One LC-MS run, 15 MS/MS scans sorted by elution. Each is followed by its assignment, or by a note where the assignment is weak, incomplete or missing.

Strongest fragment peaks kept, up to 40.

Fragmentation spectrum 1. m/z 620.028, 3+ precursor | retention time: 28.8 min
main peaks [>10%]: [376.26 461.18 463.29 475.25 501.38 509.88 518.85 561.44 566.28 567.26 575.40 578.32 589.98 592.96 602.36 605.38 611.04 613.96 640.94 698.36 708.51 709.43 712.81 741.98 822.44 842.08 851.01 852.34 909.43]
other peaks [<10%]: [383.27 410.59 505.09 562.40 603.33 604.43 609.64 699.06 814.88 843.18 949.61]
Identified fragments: 376.26 y1+; 463.29 y2+; 578.32 y3+; 709.43 y4+; 822.44 y5+; 909.43 y6+; 383.27 b4++; 949.61 b6+; 475.25 b6++; 518.85 b7++; 575.40 b8++; 640.94 b9++; 698.36 b10++; 741.98 b11++; 509.88 b7-H2O++
Rank 1: [TMT6plex]-HRLEAISIMDSK[TMT6plex] (confidence 99%)
Explained intensity: 55%
Residues whose order the peaks leave open: H1-E4, A5-I6

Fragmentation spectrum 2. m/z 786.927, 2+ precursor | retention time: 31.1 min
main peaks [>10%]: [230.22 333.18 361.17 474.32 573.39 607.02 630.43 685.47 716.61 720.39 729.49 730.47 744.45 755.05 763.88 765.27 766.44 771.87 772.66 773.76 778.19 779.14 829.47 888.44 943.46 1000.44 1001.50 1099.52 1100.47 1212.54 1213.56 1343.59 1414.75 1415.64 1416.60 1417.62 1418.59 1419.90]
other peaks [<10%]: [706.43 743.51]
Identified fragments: 685.47 y6+; 829.47 y8+; 943.46 y9+; 1000.44 y10+; 1099.52 y11+; 1212.54 y12+; 607.02 y12++; 573.39 b3+; 630.43 b4+; 744.45 b5+; 888.44 b7+; 720.39 b12++; 333.18 a1+; 361.17 y3+ or b1+; 474.32 b2+ or y4+; 778.19 p-H2O++; 1001.50 y10+ 13C; 1100.47 y11+ 13C; 1213.56 y12+ 13C
Rank 1: [TMT6plex]-MIVGNGSPNLARD (confidence 99%)
Explained intensity: 65%
Residues whose order the peaks leave open: G6-S7, P8-R12

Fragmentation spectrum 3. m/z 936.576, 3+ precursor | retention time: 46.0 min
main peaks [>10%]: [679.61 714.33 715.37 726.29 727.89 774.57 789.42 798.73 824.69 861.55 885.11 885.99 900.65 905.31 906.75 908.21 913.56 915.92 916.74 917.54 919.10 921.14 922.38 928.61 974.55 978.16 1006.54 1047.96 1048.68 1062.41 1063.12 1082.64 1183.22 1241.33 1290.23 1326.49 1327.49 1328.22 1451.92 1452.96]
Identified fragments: 714.33 y5+; 726.29 y11++; 1062.41 y15++; 1183.22 y17++; 798.73 b5+; 679.61 b8++; 727.89 b9++; 1047.96 b14++
Rank 1: [TMT6plex]-VDQIIMAK[TMT6plex]PAGGPK[TMT6plex]PPSGK[TMT6plex] (confidence 90%)
Explained intensity: 17%
Residues whose order the peaks leave open: V1-D2, Q3-I4, M6-K8, A10-K14, P15-K19

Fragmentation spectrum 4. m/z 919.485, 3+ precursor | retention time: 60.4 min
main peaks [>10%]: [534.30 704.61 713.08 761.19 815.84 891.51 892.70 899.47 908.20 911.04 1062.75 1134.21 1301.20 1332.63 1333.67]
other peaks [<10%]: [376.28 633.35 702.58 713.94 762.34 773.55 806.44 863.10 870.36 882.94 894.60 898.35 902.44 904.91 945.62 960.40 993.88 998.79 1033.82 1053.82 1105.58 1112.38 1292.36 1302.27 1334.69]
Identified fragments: 376.28 y1+; 534.30 y3+; 633.35 y4+; 898.35 y6+; 713.08 y11++; 870.36 b6+; 1332.63 b10+; 815.84 b13++; 1062.75 b17++; 1112.38 b18++; 806.44 b13-H2O++; 1333.67 b10+ 13C
Rank 1: [TMT6plex]-TFATYGYALDPSLDNHQVSAK[TMT6plex] (confidence 90%)
Explained intensity: 50%
Residues whose order the peaks leave open: T1-G6, Y7-D10, P11-L13, D14-N15, H16-Q17, S19-A20

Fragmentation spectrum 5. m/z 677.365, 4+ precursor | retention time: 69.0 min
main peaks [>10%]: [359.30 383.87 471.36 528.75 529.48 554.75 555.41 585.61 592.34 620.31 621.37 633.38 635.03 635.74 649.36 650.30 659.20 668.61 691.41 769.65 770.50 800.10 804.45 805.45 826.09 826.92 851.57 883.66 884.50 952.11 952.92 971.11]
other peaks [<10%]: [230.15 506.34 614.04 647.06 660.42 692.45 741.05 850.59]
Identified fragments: 383.87 y4++; 741.05 y11++; 769.65 y12++; 826.09 y13++; 883.66 y14++; 952.11 y15++; 635.03 y15+++; 592.34 b3+; 691.41 b4+; 804.45 b5+; 471.36 b6++; 528.75 b7++; 585.61 b8++; 614.04 b9++; 800.10 b12++; 971.11 b16++; 692.45 b4+ 13C; 805.45 b5+ 13C
Rank 1: [TMT6plex]-FSQVLHDIGENEGGIDK[TMT6plex]FSR (confidence 90%)
Explained intensity: 62%
Residues whose order the peaks leave open: F1-Q3, E10-E12, G13-D16, K17-R20

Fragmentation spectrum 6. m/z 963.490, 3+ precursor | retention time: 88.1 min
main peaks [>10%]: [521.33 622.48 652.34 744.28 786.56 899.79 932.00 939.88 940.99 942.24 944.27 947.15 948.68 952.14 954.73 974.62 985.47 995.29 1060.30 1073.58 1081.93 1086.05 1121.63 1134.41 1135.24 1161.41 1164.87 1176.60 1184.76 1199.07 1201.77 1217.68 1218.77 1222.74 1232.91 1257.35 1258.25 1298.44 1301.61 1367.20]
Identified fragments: 622.48 y3+; 1184.76 y17++; 521.33 b2+; 974.62 b6+; 1073.58 b7+; 1201.77 b8+; 1134.41 b16++; 1257.35 b18++
Rank 1: [TMT6plex]-QYPWGIVQVENENHC[Nethylmaleimide]DFVK[TMT6plex] (confidence 90%)
Explained intensity: 27%
Residues whose order the peaks leave open: Q1-Y2, P3-I6, V9-D16, F17-V18

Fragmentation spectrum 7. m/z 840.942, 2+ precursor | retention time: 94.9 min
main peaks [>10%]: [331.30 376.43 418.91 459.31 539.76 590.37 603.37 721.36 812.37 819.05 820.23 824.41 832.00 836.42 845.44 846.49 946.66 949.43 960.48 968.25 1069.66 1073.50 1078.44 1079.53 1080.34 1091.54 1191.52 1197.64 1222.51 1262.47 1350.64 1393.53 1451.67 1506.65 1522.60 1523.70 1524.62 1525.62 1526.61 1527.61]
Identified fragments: 603.37 y5+; 845.44 y7+; 960.48 y8+; 1091.54 y9+; 1222.51 y10+; 1350.64 y11+; 331.30 b1+; 459.31 b2+; 590.37 b3+; 721.36 b4+; 836.42 b5+; 949.43 b6+; 1078.44 b7+; 1191.52 b8+; 1262.47 b9+; 1393.53 b10+; 1506.65 b11+; 1073.50 y9-H2O+; 832.00 p-H2O++; 846.49 y7+ 13C; 1079.53 b7+ 13C
Rank 1: [TMT6plex]-TQMMDLELAMLR (confidence 99%)
Explained intensity: 69%
Residues whose order the peaks leave open: none

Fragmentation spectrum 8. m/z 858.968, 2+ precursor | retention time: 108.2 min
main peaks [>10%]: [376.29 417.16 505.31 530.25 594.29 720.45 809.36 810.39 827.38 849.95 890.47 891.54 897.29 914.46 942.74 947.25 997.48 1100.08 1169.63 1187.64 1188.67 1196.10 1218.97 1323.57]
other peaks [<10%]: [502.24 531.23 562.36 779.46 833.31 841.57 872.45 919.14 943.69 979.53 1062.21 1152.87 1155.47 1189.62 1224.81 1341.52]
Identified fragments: 376.29 y1+; 562.36 y2+; 720.45 y4+; 890.47 y6+; 1187.64 y9+; 594.29 y9++; 417.16 b3+; 530.25 b4+; 827.38 b7+; 997.48 b9+; 1155.47 b11+; 1341.52 b12+; 872.45 y6-H2O+; 1169.63 y9-H2O+; 809.36 b7-H2O+; 979.53 b9-H2O+; 1323.57 b12-H2O+; 502.24 a4+; 849.95 p-H2O++; 531.23 b4+ 13C; 891.54 y6+ 13C; 1188.67 y9+ 13C
Rank 1: [Acetyl]-MENIPTVGLGTWK[TMT6plex] (confidence 99%)
Explained intensity: 69%
Residues whose order the peaks leave open: M1-N3, P5-V7, G8-L9, G10-T11

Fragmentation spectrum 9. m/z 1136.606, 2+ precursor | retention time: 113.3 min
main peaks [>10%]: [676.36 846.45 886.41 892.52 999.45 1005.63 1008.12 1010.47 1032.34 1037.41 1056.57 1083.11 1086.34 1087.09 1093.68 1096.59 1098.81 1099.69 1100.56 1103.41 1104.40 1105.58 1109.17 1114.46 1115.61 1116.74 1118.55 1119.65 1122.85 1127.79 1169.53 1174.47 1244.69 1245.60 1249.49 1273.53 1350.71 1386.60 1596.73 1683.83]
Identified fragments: 846.45 y7+; 1032.34 y8+; 1103.41 y9+; 1174.47 y10+; 1273.53 y11+; 1386.60 y12+; 1596.73 y14+; 1683.83 y15+; 676.36 b5+; 886.41 b7+; 999.45 b8+; 1169.53 b10+; 1127.79 p-H2O++; 1104.40 y9+ 13C
Rank 1: [TMT6plex]-TNGSSPLLVAAWGAC[Nethylmaleimide]TLTR (confidence 90%)
Explained intensity: 38%
Residues whose order the peaks leave open: T1-S4, P6-L7, G13-R19

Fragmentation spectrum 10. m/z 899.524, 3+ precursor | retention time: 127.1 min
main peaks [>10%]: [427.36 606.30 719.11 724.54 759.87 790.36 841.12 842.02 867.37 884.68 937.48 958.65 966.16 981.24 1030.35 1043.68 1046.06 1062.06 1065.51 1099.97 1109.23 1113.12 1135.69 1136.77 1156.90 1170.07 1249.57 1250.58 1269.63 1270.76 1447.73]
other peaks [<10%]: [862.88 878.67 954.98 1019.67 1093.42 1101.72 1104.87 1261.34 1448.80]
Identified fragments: 1447.73 y8+; 724.54 y8++; 759.87 y9++; 1046.06 y14++; 606.30 b4+; 790.36 b6+; 937.48 b7+; 1065.51 b8+; 1249.57 b10+; 1104.87 b16++; 1250.58 b10+ 13C; 1448.80 y8+ 13C
Rank 1: [TMT6plex]-GGFDLAFQLAPPK[TMT6plex]EMFIK[TMT6plex] (confidence 90%)
Explained intensity: 43%
Residues whose order the peaks leave open: G1-D4, L5-A6, P11-F16, I17-K18

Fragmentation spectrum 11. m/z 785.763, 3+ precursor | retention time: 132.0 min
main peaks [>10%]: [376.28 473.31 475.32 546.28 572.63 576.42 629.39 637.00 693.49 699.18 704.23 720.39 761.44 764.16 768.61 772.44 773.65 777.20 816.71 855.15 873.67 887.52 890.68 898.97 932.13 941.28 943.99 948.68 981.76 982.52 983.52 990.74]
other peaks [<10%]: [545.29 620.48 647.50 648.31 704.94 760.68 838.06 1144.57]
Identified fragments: 376.28 y1+; 475.32 y2+; 576.42 y3+; 647.50 y4+; 948.68 y7+; 620.48 b3+; 704.23 b10++; 855.15 b13++; 890.68 b14++; 941.28 b15++; 990.74 b16++; 629.39 y4-H2O+; 932.13 b15-H2O++; 981.76 b16-H2O++
Rank 1: [TMT6plex]-NYIPDEADFLLGMATVK[TMT6plex] (confidence 90%)
Explained intensity: 36%
Residues whose order the peaks leave open: N1-I3, P4-L10, L11-M13

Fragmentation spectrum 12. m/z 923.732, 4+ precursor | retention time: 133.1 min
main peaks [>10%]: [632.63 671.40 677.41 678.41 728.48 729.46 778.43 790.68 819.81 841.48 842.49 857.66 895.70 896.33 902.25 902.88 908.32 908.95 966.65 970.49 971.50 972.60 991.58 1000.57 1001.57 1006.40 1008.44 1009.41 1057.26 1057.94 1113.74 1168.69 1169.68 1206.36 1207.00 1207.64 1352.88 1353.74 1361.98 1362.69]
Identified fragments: 677.41 y6+; 778.43 y7+; 1008.44 y9+; 1000.57 y18++; 1057.26 y19++; 1113.74 y20++; 1206.36 y22++; 1361.98 y25++; 908.32 y25+++; 671.40 b4+; 728.48 b5+; 841.48 b6+; 970.49 b7+; 895.70 b23+++; 991.58 y18-H2O++; 1352.88 y25-H2O++; 1168.69 b9+ or y21-H2O++; 678.41 y6+ 13C; 729.46 b5+ 13C; 971.50 b7+ 13C; 1009.41 y9+ 13C
Rank 1: [TMT6plex]-EQALGLEPTLGQLLGVAHHFDLDTETPANGYR (confidence 90%)
Explained intensity: 58%
Residues whose order the peaks leave open: E1-L4, P8-L10, G11-Q12, G15-D23, T24-E25, P27-R32

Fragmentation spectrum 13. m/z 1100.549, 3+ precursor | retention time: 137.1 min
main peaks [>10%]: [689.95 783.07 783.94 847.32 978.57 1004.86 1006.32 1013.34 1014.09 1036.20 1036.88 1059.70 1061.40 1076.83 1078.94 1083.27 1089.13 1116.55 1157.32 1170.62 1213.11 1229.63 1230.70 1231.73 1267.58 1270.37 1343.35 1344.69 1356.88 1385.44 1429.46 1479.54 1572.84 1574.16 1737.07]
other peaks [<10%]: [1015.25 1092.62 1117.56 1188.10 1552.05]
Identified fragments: 1059.70 y10+; 1116.55 y11+; 1229.63 y12+; 1344.69 y13+; 689.95 b9++; 783.07 b11++; 847.32 b12++; 978.57 b14++; 1036.20 b15++; 1092.62 b16++; 1213.11 b19++; 1270.37 b20++; 1117.56 y11+ 13C; 1230.70 y12+ 13C
Rank 1: [TMT6plex]-NC[Nethylmaleimide]GSFTREEADEYVDIGALNGIFVLGR (confidence 90%)
Explained intensity: 47%
Residues whose order the peaks leave open: N1-E9, A10-D11, Y13-V14, A18-L19, G21-R27

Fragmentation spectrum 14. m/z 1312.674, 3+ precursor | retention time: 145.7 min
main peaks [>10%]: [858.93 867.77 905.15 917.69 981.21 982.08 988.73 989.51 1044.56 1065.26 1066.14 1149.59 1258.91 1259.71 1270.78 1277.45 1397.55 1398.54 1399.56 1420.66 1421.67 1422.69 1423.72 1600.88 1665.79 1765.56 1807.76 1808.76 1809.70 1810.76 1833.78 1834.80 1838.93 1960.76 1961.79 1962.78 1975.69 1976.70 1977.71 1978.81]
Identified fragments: 1397.55 y11+; 1807.76 y15+; 988.73 y17++; 1258.91 y22++; 1420.66 b11+; 1960.76 b16+; 981.21 b16++; 1065.26 b18++; 1398.54 y11+ 13C; 1421.67 b11+ 13C
Rank 1: [TMT6plex]-GHALGETLAC[Nethylmaleimide]LPSEVQPAPSLLSQEEWESLFSR (confidence 60%)

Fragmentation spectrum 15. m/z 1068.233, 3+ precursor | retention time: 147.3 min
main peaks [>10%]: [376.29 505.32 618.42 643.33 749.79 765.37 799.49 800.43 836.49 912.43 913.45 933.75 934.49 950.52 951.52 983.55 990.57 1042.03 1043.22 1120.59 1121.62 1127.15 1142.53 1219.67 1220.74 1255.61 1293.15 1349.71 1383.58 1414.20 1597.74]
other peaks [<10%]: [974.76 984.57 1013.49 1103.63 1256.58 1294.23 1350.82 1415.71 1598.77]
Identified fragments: 376.29 y1+; 505.32 y2+; 618.42 y3+; 765.37 y4+; 836.49 y5+; 950.52 y6+; 1120.59 y8+; 1219.67 y9+; 974.76 y15++; 643.33 b4+; 912.43 b7+; 1013.49 b8+; 1142.53 b9+; 1255.61 b10+; 1383.58 b11+; 749.79 b12++; 1597.74 b13+; 799.49 b13++; 913.45 b14++; 1042.03 b17++; 1127.15 b19++; 1293.15 b22++; 1349.71 b23++; 1414.20 b24++; 1103.63 y8-NH3+; 983.55 b16-H2O++; 951.52 y6+ 13C; 1121.62 y8+ 13C; 1220.74 y9+ 13C; 1256.58 b10+ 13C; 1598.77 b13+ 13C
Rank 1: [TMT6plex]-AVENPTATEIQDVC[Nethylmaleimide]SAVGLNAFLEK[TMT6plex] (confidence 99%)
Explained intensity: 86%
Residues whose order the peaks leave open: A1-N4, P5-A7, S15-A16, G18-L19

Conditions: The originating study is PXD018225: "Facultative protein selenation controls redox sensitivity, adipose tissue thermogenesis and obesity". Species: Mus musculus. Digestion enzyme: trypsin. Setup: LTQ Orbitrap Velos, CID. Fragments were measured at unit resolution, so match them within 0.5 m/z.